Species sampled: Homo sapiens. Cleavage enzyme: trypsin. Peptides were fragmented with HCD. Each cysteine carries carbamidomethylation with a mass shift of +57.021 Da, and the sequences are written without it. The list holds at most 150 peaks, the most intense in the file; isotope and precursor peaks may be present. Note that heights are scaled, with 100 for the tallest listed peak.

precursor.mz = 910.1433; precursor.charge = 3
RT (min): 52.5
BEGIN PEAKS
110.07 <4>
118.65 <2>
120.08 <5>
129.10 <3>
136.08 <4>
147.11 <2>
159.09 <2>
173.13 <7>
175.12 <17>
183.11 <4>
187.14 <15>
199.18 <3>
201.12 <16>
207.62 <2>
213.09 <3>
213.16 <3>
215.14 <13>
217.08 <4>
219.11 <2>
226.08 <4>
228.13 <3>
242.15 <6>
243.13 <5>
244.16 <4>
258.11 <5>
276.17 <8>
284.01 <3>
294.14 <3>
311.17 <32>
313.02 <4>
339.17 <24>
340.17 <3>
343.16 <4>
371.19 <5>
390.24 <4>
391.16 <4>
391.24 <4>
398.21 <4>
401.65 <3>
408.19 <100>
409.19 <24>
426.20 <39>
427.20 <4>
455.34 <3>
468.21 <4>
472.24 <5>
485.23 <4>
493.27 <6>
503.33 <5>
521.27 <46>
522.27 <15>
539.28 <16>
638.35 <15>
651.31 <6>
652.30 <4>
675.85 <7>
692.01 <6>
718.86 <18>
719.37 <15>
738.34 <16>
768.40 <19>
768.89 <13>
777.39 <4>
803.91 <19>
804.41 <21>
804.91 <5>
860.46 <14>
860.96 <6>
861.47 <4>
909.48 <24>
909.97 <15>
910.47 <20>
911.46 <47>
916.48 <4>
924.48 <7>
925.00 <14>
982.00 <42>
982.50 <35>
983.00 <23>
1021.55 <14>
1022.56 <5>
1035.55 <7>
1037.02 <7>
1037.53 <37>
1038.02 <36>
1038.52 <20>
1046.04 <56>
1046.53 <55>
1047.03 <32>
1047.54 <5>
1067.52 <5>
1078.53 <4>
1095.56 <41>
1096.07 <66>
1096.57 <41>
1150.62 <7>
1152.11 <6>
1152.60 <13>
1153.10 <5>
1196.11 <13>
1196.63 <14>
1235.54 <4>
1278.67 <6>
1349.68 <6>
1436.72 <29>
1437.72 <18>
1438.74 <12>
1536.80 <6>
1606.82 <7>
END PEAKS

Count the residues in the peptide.
24 amino acid residues.

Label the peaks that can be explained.
175.12 (y(1)), 390.24 (y(3)), 503.33 (y(4)), 1021.55 (y(8)), 1278.67 (y(10)), 1349.68 (y(11)), 1436.72 (y(12)), 718.86 (y(12)²⁺), 768.40 (y(13)²⁺), 1606.82 (y(14)), 803.91 (y(14)²⁺), 860.46 (y(15)²⁺), 924.48 (y(16)²⁺), 982.00 (y(17)²⁺), 1046.04 (y(18)²⁺), 1095.56 (y(19)²⁺), 1152.11 (y(20)²⁺), 226.08 (b(2)), 339.17 (b(3)), 426.20 (b(4)), 539.28 (b(5)), 638.35 (b(6)), 1037.02 (y(18)-H2O²⁺), 1037.53 (y(18)-NH3²⁺), 408.19 (b(4)-H2O), 521.27 (b(5)-H2O), 311.17 (a(3)), 173.13 (internal IS-CO), 183.11 (internal IS-H2O), 201.12 (internal IS), 213.16 (internal LV), 228.13 (internal NI), 242.15 (internal QL), 258.11 (internal QE), 343.16 (internal VQD), 485.23 (internal QDQL), 110.07 (immonium H), 120.08 (immonium F), 340.17 (b(3) M+1), 409.19 (b(4)-H2O M+1), 427.20 (b(4) M+1), 522.27 (b(5)-H2O M+1), 719.37 (y(12)²⁺ M+1), 768.89 (y(13)²⁺ M+1), 804.41 (y(14)²⁺ M+1), 804.91 (y(14)²⁺ M+2), 860.96 (y(15)²⁺ M+1), 861.47 (y(15)²⁺ M+2), 1022.56 (y(8) M+1), 1038.02 (y(18)-NH3²⁺ M+1), 1038.52 (y(18)-NH3²⁺ M+2), 1096.07 (y(19)²⁺ M+1), 1096.57 (y(19)²⁺ M+2), 1437.72 (y(12) M+1), 1438.74 (y(12) M+2)

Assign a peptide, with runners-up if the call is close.
[-17.0265]-QNISLVQDQLAVSAQEHSFFLSKR
Est. probability: 0.90

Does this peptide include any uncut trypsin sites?
1 missed: after K23.

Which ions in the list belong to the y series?
y1, y3, y4, y8, y10, y11, y12, y13, y14, y15, y16, y17, y18, y19 and y20.

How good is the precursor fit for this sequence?
Against the calculated m/z of 910.1400, the error is +3.7 ppm.